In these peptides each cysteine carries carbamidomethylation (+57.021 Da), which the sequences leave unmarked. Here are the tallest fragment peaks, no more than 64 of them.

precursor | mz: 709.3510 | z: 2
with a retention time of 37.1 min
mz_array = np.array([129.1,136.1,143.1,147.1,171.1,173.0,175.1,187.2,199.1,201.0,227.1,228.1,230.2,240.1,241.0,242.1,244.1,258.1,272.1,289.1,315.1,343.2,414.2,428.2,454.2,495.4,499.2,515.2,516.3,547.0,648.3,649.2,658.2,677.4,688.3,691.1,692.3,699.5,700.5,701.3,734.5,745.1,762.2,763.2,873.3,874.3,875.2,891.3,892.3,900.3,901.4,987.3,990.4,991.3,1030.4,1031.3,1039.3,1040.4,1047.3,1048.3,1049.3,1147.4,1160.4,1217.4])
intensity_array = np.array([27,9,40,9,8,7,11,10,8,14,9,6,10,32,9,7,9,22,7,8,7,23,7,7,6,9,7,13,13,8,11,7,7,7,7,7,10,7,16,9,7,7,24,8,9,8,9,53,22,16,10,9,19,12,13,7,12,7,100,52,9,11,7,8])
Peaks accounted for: {"175.1": "y1 +R", "289.1": "y2 +N", "547.0": "y4 +EE", "648.3": "y5 +T", "762.2": "y6 +N", "891.3": "y7 +E", "990.4": "y8 +V", "1047.3": "y9 +G", "1160.4": "y10 +I", "1217.4": "y11 +G", "201.0": "b2 +LS", "258.1": "b3 +G", "428.2": "b5 +IG", "272.1": "y2-NH3", "873.3": "y7-H2O", "1030.4": "y9-NH3", "515.2": "y9-H2O++", "240.1": "b3-H2O", "173.0": "a2", "230.2": "a3", "343.2": "a4", "499.2": "a6", "700.5": "precursor-H2O++", "763.2": "y6 isotope", "892.3": "y7 isotope", "991.3": "y8 isotope", "1031.3": "y9-NH3 isotope", "1048.3": "y9 isotope"}
Top candidate: LSGIGVENTEENR (prob. 99%)
Modified residues: none; Calculated mass: 1416.6845 Da; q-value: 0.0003; Protein match: Fructose-bisphosphate aldolase (A0A913WT73); Residues: 41-53; Species: Exaiptasia diaphana; Measured neutral mass: 1416.687 Da; Order taken from the database: L1-S2

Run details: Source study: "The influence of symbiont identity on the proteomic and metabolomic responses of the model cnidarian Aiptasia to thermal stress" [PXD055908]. The material is from Exaiptasia diaphana. Conditions of this sample: material: host tissue fraction (symbionts removed). The digest was prepared with trypsin. Recorded with HCD fragmentation (instrument: Orbitrap Fusion Lumos). Fragment m/z values are accurate only to about 0.5.